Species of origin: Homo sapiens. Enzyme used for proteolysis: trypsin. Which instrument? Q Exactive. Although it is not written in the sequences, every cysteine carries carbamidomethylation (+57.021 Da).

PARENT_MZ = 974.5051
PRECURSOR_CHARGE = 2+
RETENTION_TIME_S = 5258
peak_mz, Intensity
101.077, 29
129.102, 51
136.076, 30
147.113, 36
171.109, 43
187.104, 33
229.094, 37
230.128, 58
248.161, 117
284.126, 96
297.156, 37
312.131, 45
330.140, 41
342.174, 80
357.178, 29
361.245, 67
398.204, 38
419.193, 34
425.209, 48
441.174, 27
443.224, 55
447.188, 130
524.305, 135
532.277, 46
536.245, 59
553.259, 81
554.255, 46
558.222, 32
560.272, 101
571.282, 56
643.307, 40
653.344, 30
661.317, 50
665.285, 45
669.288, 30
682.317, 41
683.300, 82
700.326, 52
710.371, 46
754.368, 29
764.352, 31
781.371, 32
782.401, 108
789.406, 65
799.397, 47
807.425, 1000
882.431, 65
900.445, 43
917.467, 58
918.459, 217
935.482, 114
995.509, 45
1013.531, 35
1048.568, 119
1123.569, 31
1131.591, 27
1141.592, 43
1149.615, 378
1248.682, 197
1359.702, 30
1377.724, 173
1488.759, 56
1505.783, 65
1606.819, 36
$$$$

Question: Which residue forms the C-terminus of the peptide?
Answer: Lysine [K].

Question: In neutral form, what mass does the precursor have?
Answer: Applying (m/z − 1.00728) × 2 yields 1946.996 Da.

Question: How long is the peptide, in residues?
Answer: Length: 18 residues.

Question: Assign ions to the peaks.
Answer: 129.102 is y(1)-H2O; 136.076 is immonium Y; 147.113 is y(1); 229.094 is internal GGN; 248.161 is y(2); 284.126 is internal PGE; 330.140 is internal GGNT; 342.174 is b(4); 357.178 is internal QEV; 361.245 is y(3); 425.209 is b(5)-H2O; 443.224 is b(5); 447.188 is internal PGEY; 524.305 is y(4); 554.255 is b(6)-NH3; 560.272 is internal PGEYI; 571.282 is b(6); 653.344 is y(5); 661.317 is internal PGEYIT; 682.317 is b(7)-H2O; 683.300 is b(7)-NH3; 700.326 is b(7); 710.371 is y(6); 789.406 is y(7)-H2O; 799.397 is b(8); 807.425 is y(7); 882.431 is b(9)-H2O; 900.445 is b(9); 917.467 is y(8)-H2O; 918.459 is y(8)-NH3; 935.482 is y(8); 995.509 is b(10)-H2O; 1013.531 is b(10); 1048.568 is y(9); 1123.569 is b(11)-H2O; 1131.591 is y(10)-H2O; 1141.592 is b(11); 1149.615 is y(10); 1248.682 is y(11); 1359.702 is y(12)-H2O; 1377.724 is y(12); 1488.759 is y(13)-NH3; 1505.783 is y(13); 1606.819 is y(14)

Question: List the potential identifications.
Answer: {"LGGNTQEVTLQPGEYITK": 0.99}